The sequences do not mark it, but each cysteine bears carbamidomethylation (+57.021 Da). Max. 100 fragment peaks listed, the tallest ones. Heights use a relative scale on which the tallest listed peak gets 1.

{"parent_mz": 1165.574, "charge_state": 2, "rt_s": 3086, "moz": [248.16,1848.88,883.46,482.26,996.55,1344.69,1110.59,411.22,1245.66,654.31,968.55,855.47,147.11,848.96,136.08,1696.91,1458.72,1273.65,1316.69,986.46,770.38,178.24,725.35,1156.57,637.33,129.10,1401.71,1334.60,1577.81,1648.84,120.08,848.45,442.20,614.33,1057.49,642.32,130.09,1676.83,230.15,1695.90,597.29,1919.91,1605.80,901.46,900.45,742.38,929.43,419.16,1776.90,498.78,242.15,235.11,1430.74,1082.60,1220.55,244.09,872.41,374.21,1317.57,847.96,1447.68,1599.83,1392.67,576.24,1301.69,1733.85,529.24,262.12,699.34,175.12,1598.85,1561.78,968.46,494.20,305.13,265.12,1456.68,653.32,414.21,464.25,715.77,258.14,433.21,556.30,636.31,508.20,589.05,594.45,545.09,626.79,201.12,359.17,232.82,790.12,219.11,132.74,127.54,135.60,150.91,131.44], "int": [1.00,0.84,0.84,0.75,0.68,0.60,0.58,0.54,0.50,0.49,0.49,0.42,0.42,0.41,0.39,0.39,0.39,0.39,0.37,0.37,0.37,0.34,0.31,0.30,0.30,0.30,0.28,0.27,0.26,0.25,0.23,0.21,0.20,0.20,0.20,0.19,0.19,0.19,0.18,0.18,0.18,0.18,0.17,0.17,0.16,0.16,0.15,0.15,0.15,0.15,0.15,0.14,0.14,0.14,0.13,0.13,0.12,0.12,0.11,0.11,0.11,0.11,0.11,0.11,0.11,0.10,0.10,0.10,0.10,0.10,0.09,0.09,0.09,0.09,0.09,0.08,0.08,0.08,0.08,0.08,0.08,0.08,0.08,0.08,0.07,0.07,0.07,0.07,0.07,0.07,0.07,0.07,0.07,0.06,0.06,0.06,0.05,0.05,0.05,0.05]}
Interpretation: [+42.0106]-RNESLGALINYAGGFAGDAYTK
Probability: 0.60
Other candidates: another sequence or form (confidence 0.40)
Measured neutral mass: 2329.133 Da
Assigned peaks: 147.11 (y1); 248.16 (y2); 411.22 (y3); 482.26 (y4); 597.29 (y5); 654.31 (y6); 725.35 (y7); 872.41 (y8); 929.43 (y9); 986.46 (y10); 1057.49 (y11); 1220.55 (y12); 1334.60 (y13); 1447.68 (y14); 901.46 (y18++); 442.20 (b3); 529.24 (b4); 642.32 (b5); 699.34 (b6); 770.38 (b7); 883.46 (b8); 996.55 (b9); 1110.59 (b10); 1273.65 (b11); 637.33 (b11++); 1344.69 (b12); 1401.71 (b13); 1458.72 (b14); 1605.80 (b15); 1676.83 (b16); 1733.85 (b17); 1848.88 (b18); 1919.91 (b19); 129.10 (y1-H2O); 130.09 (y1-NH3); 230.15 (y2-H2O); 464.25 (y4-H2O); 1317.57 (y13-NH3); 414.21 (a3); 614.33 (a5); 742.38 (a7); 855.47 (a8); 968.55 (a9); 1082.60 (a10); 1245.66 (a11); 1316.69 (a12); 1430.74 (a14); 1577.81 (a15); 1648.84 (a16); 1156.57 (p-H2O++); 201.12 (internal SL); 219.11 (internal FA); 235.11 (internal YA); 242.15 (internal LGA); 244.09 (internal NE); 258.14 (internal SLG); 262.12 (internal GGF); 265.12 (internal YT); 120.08 (imm(F)); 136.08 (imm(Y))

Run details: Source species: Prevotella intermedia ATCC 25611 = DSM 20706. Experimental condition: strain: ATCC 25611; medium: brain-heart infusion and tryptic soy broth with hemin, vitamin K and cysteine; time: 24 h growth. The sample was digested using trypsin. Which instrument? Orbitrap Fusion Lumos.